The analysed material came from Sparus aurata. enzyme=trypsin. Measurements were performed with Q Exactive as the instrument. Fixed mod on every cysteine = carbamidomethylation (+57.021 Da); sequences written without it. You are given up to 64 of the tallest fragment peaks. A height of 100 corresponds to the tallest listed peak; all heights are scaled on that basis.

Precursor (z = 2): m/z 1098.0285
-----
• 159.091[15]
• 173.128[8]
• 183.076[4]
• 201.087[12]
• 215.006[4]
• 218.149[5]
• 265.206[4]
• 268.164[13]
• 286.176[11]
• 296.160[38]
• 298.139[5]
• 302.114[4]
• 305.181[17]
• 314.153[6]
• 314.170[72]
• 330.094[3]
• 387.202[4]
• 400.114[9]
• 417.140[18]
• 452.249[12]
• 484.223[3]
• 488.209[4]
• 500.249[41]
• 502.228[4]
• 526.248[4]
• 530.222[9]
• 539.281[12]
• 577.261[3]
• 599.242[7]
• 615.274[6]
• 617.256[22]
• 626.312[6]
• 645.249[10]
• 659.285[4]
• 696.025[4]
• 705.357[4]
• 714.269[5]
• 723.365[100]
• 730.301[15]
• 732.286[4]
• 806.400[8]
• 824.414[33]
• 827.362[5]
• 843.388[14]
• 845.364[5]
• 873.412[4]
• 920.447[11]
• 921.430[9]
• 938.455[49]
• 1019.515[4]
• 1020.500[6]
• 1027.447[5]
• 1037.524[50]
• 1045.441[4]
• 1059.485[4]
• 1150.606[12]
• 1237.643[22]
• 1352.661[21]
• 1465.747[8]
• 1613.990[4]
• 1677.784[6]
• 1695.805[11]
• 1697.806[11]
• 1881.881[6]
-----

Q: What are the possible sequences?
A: (+42.01)-ASLWDDLDSLVNTPSSFSAK
Reliability: 0.99
Alternative assignments: none in contention

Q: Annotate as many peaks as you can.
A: 159.091 [immonium W], 183.076 [b2-H2O], 201.087 [b2], 218.149 [y2], 286.176 [a3], 296.160 [b3-H2O], 302.114 [internal WD], 305.181 [y3], 314.170 [b3], 387.202 [internal SLW], 417.140 [internal WDD], 452.249 [y4], 500.249 [b4], 502.228 [internal SLWD], 530.222 [internal LWDD], 539.281 [y5], 577.261 [internal PSSFSA], 615.274 [b5], 626.312 [y6], 705.357 [y7-H2O], 723.365 [y7], 730.301 [b6], 806.400 [y8-H2O], 824.414 [y8], 843.388 [b7], 920.447 [y9-H2O], 921.430 [y9-NH3], 938.455 [y9], 1019.515 [y10-H2O], 1020.500 [y10-NH3], 1037.524 [y10], 1045.441 [b9], 1150.606 [y11], 1237.643 [y12], 1352.661 [y13], 1465.747 [y14], 1677.784 [y16-H2O], 1695.805 [y16], 1881.881 [y17]

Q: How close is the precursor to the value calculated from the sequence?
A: The m/z calculates to 1098.0288, so the error is -0.2 ppm.

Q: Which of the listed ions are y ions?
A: y2, y3, y4, y5, y6, y7, y8, y9, y10, y11, y12, y13, y14, y16 and y17.